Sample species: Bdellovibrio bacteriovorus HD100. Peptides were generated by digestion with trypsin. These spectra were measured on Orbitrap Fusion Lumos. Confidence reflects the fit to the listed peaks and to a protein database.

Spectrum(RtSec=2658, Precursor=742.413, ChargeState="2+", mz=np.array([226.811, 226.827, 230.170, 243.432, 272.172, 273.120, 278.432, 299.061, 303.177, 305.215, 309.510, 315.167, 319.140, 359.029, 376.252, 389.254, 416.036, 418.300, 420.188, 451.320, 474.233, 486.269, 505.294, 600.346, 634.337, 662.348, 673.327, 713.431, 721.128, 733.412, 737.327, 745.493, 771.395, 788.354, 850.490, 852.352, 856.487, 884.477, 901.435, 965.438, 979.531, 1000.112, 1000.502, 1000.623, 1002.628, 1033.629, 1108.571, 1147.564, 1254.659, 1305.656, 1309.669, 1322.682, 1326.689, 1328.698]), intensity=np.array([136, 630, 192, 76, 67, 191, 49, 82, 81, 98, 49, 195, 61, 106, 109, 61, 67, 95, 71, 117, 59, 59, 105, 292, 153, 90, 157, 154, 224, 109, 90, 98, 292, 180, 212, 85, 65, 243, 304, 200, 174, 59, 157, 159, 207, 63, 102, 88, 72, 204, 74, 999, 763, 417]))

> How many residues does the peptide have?
A total of 10 residues.

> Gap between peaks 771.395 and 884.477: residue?
Spacing 113.082 -> leucine or isoleucine (L/I), residue mass 113.084.

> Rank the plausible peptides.
(tmtpro)-AEEHLPNTLR
Confidence: very strong, 99%
Other candidates: none found

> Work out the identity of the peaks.
389.254 y3
600.346 y5
713.431 y6
850.490 y7
979.531 y8
1108.571 y9
376.252 b1
505.294 b2
634.337 b3
771.395 b4
884.477 b5
486.269 y4-NH3
856.487 a5
733.412 prec-H2O^2+
305.215 intact tag